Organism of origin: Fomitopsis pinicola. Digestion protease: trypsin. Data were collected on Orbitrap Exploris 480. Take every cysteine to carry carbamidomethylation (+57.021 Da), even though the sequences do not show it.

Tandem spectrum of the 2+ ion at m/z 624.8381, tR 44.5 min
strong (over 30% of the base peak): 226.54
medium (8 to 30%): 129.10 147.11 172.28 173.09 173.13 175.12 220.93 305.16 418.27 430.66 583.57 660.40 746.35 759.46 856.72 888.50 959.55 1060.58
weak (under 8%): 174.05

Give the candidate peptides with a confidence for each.
* STTAEVLETGIK | 0.99

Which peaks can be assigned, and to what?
{"147.11": "y1+", "418.27": "y4+", "660.40": "y6+", "759.46": "y7+", "888.50": "y8+", "959.55": "y9+", "1060.58": "y10+", "129.10": "y1-H2O+"}